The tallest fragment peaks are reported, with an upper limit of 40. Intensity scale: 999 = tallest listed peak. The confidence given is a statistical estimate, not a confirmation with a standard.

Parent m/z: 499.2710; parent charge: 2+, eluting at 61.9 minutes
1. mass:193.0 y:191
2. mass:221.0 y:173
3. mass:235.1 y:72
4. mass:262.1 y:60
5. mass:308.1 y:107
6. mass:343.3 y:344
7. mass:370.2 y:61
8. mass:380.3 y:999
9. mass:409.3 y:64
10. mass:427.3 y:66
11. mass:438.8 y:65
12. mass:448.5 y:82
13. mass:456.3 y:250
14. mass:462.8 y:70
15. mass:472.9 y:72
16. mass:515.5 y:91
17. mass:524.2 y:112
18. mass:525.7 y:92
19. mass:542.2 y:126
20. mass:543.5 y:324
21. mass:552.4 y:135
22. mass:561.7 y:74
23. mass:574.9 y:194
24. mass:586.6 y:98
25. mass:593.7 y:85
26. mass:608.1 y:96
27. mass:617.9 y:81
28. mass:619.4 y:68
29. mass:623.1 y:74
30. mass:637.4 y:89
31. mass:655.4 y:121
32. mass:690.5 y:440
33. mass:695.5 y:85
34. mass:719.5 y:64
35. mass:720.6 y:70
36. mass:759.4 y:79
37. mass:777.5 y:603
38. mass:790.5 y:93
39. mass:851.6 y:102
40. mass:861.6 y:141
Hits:
  GYSFSIPVK, 0.99
Formula: C48H72N10O13; Calculated mass: 996.5280 Da; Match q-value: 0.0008; Termini: one end was not made by the enzyme; Residues the ladder does not order: G1-Y2, P7-V8
Labelled peaks:
1. mass:193.0 y:191 id:a2+
2. mass:221.0 y:173 id:none
3. mass:235.1 y:72 id:none
4. mass:262.1 y:60 id:none
5. mass:308.1 y:107 id:b3+
6. mass:343.3 y:344 id:y3+
7. mass:370.2 y:61 id:none
8. mass:380.3 y:999 id:y7-H2O++
9. mass:409.3 y:64 id:none
10. mass:427.3 y:66 id:none
11. mass:438.8 y:65 id:none
12. mass:448.5 y:82 id:none
13. mass:456.3 y:250 id:y4+
14. mass:462.8 y:70 id:none
15. mass:472.9 y:72 id:none
16. mass:515.5 y:91 id:none
17. mass:524.2 y:112 id:b5-H2O+
18. mass:525.7 y:92 id:none
19. mass:542.2 y:126 id:b5+
20. mass:543.5 y:324 id:y5+
21. mass:552.4 y:135 id:none
22. mass:561.7 y:74 id:none
23. mass:574.9 y:194 id:none
24. mass:586.6 y:98 id:none
25. mass:593.7 y:85 id:none
26. mass:608.1 y:96 id:none
27. mass:617.9 y:81 id:none
28. mass:619.4 y:68 id:none
29. mass:623.1 y:74 id:none
30. mass:637.4 y:89 id:b6-H2O+
31. mass:655.4 y:121 id:b6+
32. mass:690.5 y:440 id:y6+
33. mass:695.5 y:85 id:none
34. mass:719.5 y:64 id:none
35. mass:720.6 y:70 id:none
36. mass:759.4 y:79 id:y7-H2O+
37. mass:777.5 y:603 id:y7+
38. mass:790.5 y:93 id:none
39. mass:851.6 y:102 id:b8+
40. mass:861.6 y:141 id:none

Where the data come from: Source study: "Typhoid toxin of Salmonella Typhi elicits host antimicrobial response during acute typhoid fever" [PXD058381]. The origin of the sample is Homo sapiens. Experimental condition: material: blood plasma, immunodepleted of 14 abundant proteins. Peptides were produced with trypsin as the protease. For these measurements the instrument was LTQ Orbitrap Elite and fragmentation was done by CID. Fragment m/z values are accurate only to about 0.5.